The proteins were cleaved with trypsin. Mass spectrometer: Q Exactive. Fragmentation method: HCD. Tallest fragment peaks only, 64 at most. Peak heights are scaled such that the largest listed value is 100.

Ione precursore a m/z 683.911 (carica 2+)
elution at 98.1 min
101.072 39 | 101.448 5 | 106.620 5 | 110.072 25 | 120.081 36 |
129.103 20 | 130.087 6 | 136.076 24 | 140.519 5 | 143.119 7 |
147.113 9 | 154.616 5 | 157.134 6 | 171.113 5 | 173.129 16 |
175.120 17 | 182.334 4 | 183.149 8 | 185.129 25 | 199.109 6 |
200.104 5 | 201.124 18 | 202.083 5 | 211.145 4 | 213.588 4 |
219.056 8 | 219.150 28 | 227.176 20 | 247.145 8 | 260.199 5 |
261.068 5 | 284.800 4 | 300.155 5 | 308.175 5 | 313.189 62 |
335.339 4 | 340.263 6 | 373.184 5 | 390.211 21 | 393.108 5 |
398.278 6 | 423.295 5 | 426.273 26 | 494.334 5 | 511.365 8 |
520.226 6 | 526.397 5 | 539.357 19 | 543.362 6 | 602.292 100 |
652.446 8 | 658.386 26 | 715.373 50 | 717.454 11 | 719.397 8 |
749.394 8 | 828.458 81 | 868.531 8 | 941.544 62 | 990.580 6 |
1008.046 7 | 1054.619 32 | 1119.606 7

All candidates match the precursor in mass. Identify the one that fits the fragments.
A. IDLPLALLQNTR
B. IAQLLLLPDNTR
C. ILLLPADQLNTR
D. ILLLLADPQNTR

It is B, IAQLLLLPDNTR. The number of matched b and y ions is 2 for A, 11 for B, 4 for C and 4 for D.

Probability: 0.99
Matched peaks:
Imm-Q 101.07
a2 157.13
y1 175.12
int(LP-CO) 183.15
b2 185.13
int(AQ) 200.10
int(LP) 211.15
int(LL) 227.18
b3 313.19
int(LLL) 340.26
y3-NH3 373.18
y3 390.21
a4 398.28
b4 426.27
a5 511.37
b5 539.36
y5 602.29
b6 652.45
y6 715.37
y7 828.46
y8 941.54